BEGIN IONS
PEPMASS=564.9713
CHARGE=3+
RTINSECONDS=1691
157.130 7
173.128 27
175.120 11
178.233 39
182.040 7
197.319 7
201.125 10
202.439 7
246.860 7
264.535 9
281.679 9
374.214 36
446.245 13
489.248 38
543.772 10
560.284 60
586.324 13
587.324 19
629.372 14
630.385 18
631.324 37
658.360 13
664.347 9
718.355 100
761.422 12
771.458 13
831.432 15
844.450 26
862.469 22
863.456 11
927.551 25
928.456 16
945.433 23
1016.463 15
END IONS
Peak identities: 175.120 = y1, 374.214 = y4, 489.248 = y5, 560.284 = y6, 631.324 = y7, 718.355 = y8, 831.432 = y9, 446.245 = b4, 761.422 = b7, 862.469 = b8, 844.450 = b8-H2O, 173.128 = internal IS-CO, 201.125 = internal IS
Call: MKSVITTTISAADAAGR (prob. 0.99)
Molecular formula: C70H125N21O25S | Calculated mass: 1691.8876 Da | Intensity explained: 58% | Backbone bonds with an ion: 9 of 16 | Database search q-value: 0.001 | Measured neutral mass: 1691.892 Da | Order not shown by the fragments: M1-V4, I5-T7, A14-G16

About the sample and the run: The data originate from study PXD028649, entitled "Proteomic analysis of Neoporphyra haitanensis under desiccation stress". The sample derives from Pyropia haitanensis. Recorded for this sample: material: thalli; treatment: desiccation to 5% relative water content. The enzyme used for digestion was trypsin. These are HCD spectra acquired on Orbitrap Fusion Lumos.